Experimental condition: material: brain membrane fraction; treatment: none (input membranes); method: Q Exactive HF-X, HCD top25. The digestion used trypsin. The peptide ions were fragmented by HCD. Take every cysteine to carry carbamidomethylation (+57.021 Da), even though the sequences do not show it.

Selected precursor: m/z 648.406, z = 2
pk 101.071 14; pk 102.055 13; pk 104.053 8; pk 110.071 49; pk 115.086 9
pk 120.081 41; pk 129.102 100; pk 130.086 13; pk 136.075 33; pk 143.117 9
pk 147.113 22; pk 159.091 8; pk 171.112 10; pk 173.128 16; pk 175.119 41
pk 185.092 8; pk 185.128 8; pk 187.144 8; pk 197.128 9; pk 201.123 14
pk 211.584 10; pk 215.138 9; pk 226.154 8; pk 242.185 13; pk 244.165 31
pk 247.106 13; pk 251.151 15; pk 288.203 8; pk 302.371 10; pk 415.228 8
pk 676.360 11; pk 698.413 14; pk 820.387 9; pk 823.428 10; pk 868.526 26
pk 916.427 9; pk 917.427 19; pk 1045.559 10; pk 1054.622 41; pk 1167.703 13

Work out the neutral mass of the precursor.
Taking the proton mass 1.00728 off the m/z and then multiplying by 2 gives 1294.797 Da.

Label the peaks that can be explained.
y1 +K (147.113), y2 +P (244.165), y4 +GN (415.228), y7 +AVL (698.413), y9 +GI (868.526), y11 +SV (1054.622), y12 +L (1167.703), b2 +KL (242.185), y1-H2O (129.102), y1-NH3 (130.086), y2-H2O (226.154)

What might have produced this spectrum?
KLSVGIAVLGNPK, probability 99%